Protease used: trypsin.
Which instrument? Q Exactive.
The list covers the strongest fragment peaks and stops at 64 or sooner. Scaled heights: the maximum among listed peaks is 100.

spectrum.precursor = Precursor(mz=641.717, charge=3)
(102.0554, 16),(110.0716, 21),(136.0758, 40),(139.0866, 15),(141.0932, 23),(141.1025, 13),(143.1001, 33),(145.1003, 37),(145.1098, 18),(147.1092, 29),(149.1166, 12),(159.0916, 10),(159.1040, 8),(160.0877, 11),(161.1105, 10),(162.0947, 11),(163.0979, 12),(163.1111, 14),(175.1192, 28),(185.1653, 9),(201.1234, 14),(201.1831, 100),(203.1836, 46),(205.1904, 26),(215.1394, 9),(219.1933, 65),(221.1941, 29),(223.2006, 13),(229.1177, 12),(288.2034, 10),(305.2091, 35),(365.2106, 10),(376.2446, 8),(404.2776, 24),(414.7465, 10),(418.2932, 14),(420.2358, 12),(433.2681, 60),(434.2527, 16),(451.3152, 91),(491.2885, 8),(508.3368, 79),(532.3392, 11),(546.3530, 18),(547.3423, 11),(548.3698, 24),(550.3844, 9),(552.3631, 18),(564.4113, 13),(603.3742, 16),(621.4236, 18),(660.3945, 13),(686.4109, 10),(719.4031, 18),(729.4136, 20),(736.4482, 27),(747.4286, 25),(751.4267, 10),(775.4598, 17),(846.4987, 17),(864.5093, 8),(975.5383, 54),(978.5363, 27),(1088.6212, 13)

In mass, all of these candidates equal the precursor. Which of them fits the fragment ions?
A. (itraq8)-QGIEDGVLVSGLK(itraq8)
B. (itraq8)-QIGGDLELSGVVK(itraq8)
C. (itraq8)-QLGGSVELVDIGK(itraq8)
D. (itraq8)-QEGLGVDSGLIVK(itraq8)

C.

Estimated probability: 99%
Matched peaks:
102.0554 imm(E)
305.2091 tag ion
433.2681 b1+
451.3152 y1+
508.3368 y2+
546.3530 b2+
603.3742 b3+
621.4236 y3+
660.3945 b4+
729.4136 b5-H2O+
736.4482 y4+
747.4286 b5+
846.4987 b6+
975.5383 b7+
1088.6212 b8+